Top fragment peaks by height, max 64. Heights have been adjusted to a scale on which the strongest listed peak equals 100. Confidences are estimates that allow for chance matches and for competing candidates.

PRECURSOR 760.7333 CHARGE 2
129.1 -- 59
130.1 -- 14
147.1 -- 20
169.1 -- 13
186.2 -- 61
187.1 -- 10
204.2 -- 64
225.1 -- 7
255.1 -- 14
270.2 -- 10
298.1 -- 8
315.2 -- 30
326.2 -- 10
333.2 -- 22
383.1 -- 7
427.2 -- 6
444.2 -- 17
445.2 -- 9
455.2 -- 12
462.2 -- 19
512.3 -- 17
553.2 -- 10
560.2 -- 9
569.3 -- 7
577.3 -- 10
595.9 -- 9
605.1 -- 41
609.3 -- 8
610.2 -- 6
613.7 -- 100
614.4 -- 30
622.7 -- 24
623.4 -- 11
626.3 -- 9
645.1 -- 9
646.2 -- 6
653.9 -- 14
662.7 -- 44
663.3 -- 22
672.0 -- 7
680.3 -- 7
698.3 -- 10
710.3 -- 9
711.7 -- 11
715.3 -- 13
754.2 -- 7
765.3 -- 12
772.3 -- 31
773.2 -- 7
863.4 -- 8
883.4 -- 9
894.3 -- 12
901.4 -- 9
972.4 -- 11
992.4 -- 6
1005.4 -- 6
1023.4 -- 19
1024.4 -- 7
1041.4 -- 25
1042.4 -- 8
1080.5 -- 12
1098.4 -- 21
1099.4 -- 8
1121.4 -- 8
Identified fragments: y1-18 129.1; y1 147.1; b2-17 169.1; b2 186.2; y2 204.2; b3-98 255.1; y3-18 315.2; b4-98 326.2; y3 333.2; y4-18 444.2; b5-98 455.2; y4 462.2; b6-98 512.3; b5 553.2; y5-17 560.2; y5 577.3; parent-98^2 711.7
Possible identities:
  KGS[Phospho]AEGS[Phospho]S[Phospho]DEEGK (almost certain)
Modified residues: phosphorylation on S3, phosphorylation on S7 and phosphorylation on S8 | Formula: C49H84N15O34P3 | Error: +0.2 ppm | Bond coverage: 7 of 12 | Source protein: Hepatoma-derived growth factor (Hdgf, P51859) | Protein positions: 126-138 | Species: Mus musculus | Stretches of unproven order: K1-G2, S3-E5, G6-S8

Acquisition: Sample from Mus musculus. The peptides were measured on Orbitrap Fusion Lumos. MS2 resolution: low (0.5 m/z tolerance).